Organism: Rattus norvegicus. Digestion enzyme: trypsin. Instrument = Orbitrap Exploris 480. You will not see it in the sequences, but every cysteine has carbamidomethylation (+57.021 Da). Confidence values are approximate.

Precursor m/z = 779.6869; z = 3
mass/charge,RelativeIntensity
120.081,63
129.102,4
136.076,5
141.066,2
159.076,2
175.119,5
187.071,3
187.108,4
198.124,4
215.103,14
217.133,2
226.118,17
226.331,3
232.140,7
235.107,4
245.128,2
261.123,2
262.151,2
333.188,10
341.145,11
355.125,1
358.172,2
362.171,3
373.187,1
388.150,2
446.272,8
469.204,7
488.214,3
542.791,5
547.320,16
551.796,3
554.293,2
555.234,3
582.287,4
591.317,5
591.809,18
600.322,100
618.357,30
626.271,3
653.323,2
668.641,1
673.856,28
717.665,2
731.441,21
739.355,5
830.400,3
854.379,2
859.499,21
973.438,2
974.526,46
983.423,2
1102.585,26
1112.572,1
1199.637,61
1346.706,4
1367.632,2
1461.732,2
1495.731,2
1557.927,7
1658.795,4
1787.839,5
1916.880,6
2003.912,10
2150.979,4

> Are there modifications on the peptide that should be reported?
No, none.

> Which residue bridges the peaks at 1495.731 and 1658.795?
Subtraction gives 163.064, which matches the residue mass of tyrosine (Y) (163.063).

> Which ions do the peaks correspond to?
175.119 [y1 +R], 555.234 [y4 +GYC], 626.271 [y5 +A], 739.355 [y6 +L], 854.379 [y7 +D], 983.423 [y8 +E], 1367.632 [y11 +RLD], 1495.731 [y12 +K], 1658.795 [y13 +Y], 1787.839 [y14 +E], 1916.880 [y15 +E], 2003.912 [y16 +S], 668.641 [y16+++], 2150.979 [y17 +F], 717.665 [y17+++], 187.071 [b2 +AD], 159.076 [a2], 120.081 [imm F], 136.076 [imm Y]

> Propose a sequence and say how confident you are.
ADFSEEYKRLDEDLAGYCR - near certain